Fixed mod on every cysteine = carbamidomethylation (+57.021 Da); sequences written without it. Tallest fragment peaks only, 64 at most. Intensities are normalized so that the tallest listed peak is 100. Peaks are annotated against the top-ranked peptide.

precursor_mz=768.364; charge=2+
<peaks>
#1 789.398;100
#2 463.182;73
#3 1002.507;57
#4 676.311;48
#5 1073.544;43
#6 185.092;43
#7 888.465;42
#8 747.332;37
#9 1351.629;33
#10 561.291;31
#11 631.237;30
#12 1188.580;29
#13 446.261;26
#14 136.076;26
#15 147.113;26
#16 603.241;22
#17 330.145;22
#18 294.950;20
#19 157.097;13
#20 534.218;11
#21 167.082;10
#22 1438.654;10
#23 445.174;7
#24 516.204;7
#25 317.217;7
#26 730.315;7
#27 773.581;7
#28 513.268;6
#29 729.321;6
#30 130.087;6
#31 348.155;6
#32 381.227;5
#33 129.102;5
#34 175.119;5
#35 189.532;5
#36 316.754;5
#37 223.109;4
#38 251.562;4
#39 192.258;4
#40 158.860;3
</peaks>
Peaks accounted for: 789.398 -> y7, 463.182 -> b4, 1002.507 -> y9, 676.311 -> y6, 1073.544 -> y10, 185.092 -> b2, 888.465 -> y8, 747.332 -> b7, 1351.629 -> y12, 561.291 -> y5, 631.237 -> b6-NH3, 1188.580 -> y11, 446.261 -> y4, 136.076 -> Imm-Y, 147.113 -> y1, 330.145 -> b3-H2O, 157.097 -> a2, 534.218 -> b5, 167.082 -> b2-H2O, 1438.654 -> y13, 445.174 -> b4-H2O, 516.204 -> b5-H2O, 317.217 -> y3, 729.321 -> b7-H2O, 130.087 -> y1-NH3, 348.155 -> b3, 129.102 -> y1-H2O
Putative IDs:
1. PSYDANVIDDEAVK	very strong
Elemental formula: C66H102N16O26
Calculated monoisotopic mass: 1534.7151 Da
Bond coverage: 12 of 13
Source protein: 5'-AMP-activated protein kinase catalytic subunit alpha-2 (PRKAA2, P54646)
Location: 281-294
Taxon: Homo sapiens
Order not shown by the fragments: A12-V13

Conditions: Species of origin: Homo sapiens. Precursor fragmentation: HCD.